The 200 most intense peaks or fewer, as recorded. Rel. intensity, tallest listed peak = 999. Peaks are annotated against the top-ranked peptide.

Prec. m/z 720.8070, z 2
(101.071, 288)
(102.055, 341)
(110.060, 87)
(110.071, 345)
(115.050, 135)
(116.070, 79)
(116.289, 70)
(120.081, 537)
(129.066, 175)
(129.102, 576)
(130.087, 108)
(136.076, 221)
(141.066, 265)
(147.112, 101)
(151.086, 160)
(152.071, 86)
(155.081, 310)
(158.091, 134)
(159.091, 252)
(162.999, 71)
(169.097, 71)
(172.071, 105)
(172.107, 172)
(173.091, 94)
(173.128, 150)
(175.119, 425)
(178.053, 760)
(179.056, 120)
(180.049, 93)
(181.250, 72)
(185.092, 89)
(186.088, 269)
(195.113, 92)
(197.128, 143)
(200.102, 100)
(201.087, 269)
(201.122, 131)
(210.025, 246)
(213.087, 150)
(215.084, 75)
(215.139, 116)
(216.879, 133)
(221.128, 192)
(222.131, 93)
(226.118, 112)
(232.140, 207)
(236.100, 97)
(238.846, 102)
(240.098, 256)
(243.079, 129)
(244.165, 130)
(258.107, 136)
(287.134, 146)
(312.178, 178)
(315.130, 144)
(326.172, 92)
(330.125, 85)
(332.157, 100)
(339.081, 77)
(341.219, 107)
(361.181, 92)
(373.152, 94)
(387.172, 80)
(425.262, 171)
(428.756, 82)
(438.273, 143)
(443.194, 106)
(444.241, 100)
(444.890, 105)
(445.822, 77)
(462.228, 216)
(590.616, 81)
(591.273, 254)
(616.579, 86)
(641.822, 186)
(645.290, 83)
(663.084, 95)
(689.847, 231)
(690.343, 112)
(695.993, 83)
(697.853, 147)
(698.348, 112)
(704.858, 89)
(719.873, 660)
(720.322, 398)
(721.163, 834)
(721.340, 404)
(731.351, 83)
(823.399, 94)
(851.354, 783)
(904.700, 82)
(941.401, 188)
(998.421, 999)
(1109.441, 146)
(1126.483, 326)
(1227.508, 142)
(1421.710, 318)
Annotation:
* 175.119 = y(1)
* 361.181 = y(2)
* 462.228 = y(3)
* 591.273 = y(4)
* 851.354 = y(6)
* 998.421 = y(7)
* 1126.483 = y(8)
* 115.050 = b(2)
* 186.088 = b(3)
* 315.130 = b(4)
* 443.194 = b(5)
* 158.091 = a(3)
* 287.134 = a(4)
* 240.098 = internal-GAE-18
* 258.107 = internal-GAE
* 101.071 = immonium Q
* 102.055 = immonium E
* 120.081 = immonium F
Peptide candidates:
- GGAEQFMEETE(+57.02)R, medium, 70%
- anything else, very low, 30%
Measured neutral mass: 1439.599 Da

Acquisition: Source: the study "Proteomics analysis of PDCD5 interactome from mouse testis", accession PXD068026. The sample is from Mus musculus. The study identifies proteins that interact with PDCD5 in mouse testis. PDCD5 was immunoprecipitated from wild type mouse testis and the co-purified proteins were identified by LC-MS/MS. The sample: material: testis; genotype: wild type; extract: PDCD5 immunoprecipitate. Protease used: trypsin. Mass spectrometer used: Q Exactive Plus. Fragment m/z values are singly charged equivalents where a charge could be assigned, and as recorded otherwise.